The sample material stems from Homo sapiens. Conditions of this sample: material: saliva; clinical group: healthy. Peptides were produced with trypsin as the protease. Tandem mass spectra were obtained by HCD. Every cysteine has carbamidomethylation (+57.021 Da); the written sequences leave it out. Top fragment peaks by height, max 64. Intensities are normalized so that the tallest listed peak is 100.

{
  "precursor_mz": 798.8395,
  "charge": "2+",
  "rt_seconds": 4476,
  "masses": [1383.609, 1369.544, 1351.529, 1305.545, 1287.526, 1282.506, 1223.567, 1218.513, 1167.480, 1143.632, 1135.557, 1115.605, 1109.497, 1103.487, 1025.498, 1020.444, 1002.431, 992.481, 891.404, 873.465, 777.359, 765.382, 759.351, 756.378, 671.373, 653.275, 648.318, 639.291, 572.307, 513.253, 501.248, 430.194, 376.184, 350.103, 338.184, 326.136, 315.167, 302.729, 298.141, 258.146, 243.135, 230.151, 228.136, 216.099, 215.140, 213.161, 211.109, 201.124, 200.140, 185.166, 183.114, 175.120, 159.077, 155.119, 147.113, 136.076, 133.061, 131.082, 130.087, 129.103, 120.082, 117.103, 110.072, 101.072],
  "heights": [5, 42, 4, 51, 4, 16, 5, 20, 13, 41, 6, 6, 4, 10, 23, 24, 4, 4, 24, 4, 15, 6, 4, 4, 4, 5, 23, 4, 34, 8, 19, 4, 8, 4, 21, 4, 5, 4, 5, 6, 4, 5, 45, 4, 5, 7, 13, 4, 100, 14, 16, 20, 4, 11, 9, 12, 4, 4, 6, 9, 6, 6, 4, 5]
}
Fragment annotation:
120.082: imm(F)
136.076: imm(Y)
175.120: y1
183.114: int LS-H2O
200.140: a2
201.124: int LS
211.109: b2-NH3
228.136: b2
298.141: b3-NH3
315.167: b3
338.184: y2
350.103: int SDM[Oxidation]
430.194: b4
501.248: y3
648.318: y4
759.351: y5-H2O
777.359: y5
891.404: y6
1002.431: y7-H2O
1020.444: y7
1103.487: y8-CH4SO
1167.480: y8
1218.513: y9-CH4SO
1282.506: y9
1305.545: y10-CH4SO
1351.529: y10-H2O
1369.544: y10
Top hit: NLSDM[Oxidation]ENEFYYR
Confidence: 0.99
PTMs: oxidation on M5
Precursor error: +5.1 ppm
Protein: Ammonium transporter Rh type C (RHCG, Q9UBD6)
Position in protein: 48-59
Precursor neutral mass: 1595.664 Da